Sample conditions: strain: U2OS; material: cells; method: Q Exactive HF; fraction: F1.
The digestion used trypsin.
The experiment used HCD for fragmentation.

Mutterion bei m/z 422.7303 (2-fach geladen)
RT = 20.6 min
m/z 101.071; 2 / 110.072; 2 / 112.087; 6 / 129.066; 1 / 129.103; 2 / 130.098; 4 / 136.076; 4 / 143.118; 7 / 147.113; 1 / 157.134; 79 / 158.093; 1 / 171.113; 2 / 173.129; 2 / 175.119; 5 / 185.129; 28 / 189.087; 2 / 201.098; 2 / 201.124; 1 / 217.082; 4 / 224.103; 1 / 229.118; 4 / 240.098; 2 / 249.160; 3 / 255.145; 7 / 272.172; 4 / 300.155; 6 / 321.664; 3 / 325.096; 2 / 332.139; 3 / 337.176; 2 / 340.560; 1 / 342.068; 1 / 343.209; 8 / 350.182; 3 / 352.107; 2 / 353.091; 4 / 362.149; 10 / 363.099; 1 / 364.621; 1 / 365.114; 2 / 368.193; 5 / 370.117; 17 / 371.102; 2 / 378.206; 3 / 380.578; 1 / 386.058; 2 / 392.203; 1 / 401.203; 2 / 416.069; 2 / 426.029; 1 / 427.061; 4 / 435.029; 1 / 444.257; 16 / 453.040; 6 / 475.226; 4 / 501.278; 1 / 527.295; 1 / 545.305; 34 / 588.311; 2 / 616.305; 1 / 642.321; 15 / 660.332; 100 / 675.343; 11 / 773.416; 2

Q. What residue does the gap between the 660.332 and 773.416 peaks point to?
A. It works out to 113.084, which fits leucine or isoleucine (L/I) (residue mass 113.084).

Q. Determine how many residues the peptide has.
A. 8 residues long.

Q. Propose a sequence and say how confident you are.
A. ALDTTAPR, 0.99

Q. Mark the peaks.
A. y_1 +R (175.119), y_2 +P (272.172), y_3 +A (343.209), y_4 +T (444.257), y_5 +T (545.305), y_6 +D (660.332), y_7 +L (773.416), b_2 +AL (185.129), b_3 +D (300.155), b_4 +T (401.203), y_1-NH3 (158.093), y_2-NH3 (255.145), y_5-H2O (527.295), y_6-H2O (642.321), y_6-H2O²⁺ (321.664), y_7-H2O²⁺ (378.206), a_2 (157.134), int. DT-CO (189.087), int. LD-CO (201.124), int. DT (217.082), int. LD (229.118), imm. R-NH3 (112.087)

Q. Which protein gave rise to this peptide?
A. Enkurin domain-containing protein 1 (ENKD1, Q9H0I2), residues 48 to 55.

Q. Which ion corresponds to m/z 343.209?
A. m/z 343.209 is y_3: the last 3 residues (APR), charge 1+.

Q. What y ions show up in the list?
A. y1, y2, y3, y4, y5, y6 and y7.

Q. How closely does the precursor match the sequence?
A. The calculated value is m/z 422.7298, and the resulting error is +1.2 ppm.